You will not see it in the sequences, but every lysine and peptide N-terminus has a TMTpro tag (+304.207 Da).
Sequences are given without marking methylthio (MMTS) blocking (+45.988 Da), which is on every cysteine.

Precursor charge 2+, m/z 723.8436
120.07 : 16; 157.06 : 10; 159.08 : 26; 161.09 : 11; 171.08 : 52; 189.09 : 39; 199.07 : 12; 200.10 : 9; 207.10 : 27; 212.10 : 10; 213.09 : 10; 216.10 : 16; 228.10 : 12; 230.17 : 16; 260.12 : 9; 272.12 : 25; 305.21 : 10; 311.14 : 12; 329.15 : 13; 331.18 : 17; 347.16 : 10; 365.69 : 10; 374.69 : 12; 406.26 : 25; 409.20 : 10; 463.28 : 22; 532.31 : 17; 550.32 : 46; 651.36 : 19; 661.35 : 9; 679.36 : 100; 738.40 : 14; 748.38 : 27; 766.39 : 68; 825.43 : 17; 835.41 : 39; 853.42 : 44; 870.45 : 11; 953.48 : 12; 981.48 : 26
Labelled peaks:
679.36 b4
766.39 b5
550.32 b3
853.42 b6
835.41 b6-H2O
189.09 y2-H2O
748.38 b5-H2O
207.10 y2
981.48 b7
159.08 internal TG
406.26 b1
463.28 b2
651.36 a4
825.43 a6
532.31 b3-H2O
216.10 internal SQ
120.07 y1
738.40 a5
953.48 a7
305.21 whole tag
347.16 y4-H2O
260.12 internal TGT
661.35 b4-H2O
Match: TGSESSQTGTST
Match probability: 99%
Calculated mass: 1445.6806 Da; Precursor error: -5.5 ppm; Share of listed intensity explained: 71%; Bond coverage: 9 of 11; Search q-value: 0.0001; Order taken from the database: T8-T10

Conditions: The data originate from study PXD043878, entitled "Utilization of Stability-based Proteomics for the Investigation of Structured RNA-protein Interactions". The sample was sourced from Homo sapiens. Sample details: strain: LNCaP; material: nuclear lysate. Proteins were cut into peptides with trypsin. These are HCD spectra acquired on Orbitrap Exploris 480.